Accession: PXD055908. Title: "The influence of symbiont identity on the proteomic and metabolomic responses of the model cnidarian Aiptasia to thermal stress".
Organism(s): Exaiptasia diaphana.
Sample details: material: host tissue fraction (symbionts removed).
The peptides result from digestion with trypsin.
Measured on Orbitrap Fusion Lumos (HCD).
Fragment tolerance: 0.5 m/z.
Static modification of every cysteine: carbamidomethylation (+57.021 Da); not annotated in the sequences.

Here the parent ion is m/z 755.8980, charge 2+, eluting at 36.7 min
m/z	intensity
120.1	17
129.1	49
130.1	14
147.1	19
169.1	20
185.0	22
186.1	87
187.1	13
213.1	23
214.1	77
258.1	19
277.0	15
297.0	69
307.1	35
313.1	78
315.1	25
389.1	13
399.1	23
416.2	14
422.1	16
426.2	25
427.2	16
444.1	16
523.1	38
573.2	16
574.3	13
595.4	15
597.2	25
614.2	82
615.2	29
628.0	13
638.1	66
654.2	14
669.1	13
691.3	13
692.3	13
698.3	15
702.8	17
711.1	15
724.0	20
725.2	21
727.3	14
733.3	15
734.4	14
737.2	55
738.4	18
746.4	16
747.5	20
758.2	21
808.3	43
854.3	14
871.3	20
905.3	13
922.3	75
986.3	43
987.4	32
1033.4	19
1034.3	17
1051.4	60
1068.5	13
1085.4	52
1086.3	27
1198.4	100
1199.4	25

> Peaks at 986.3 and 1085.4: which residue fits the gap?
The spacing comes out at 99.1. That corresponds to valine (V), residue mass 99.1.

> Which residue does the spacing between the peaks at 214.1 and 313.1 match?
Subtraction gives 99.0, which matches the residue mass of valine (V) (99.1).

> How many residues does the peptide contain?
Peptide length = 13 residues.

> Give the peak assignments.
147.1 = y(1) +K, 389.1 = y(3) +NQ, 614.2 = y(5) +PQ, 871.3 = y(7) +EQ, 986.3 = y(8) +D, 1085.4 = y(9) +V, 1198.4 = y(10) +I, 214.1 = b(2) +NV, 313.1 = b(3) +V, 426.2 = b(4) +I, 129.1 = y(1)-H2O, 258.1 = y(2)-NH3, 597.2 = y(5)-NH3, 854.3 = y(7)-NH3, 186.1 = a(2), 615.2 = y(5) isotope, 987.4 = y(8) isotope, 1086.3 = y(9) isotope, 1199.4 = y(10) isotope

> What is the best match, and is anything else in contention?
NVVIVDEQPQNQK
Estimated confidence: near certain, 99%
Runners-up: -

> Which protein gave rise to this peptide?
Ras-related protein Rab-21 (A0A913XE40), residues 197 to 209.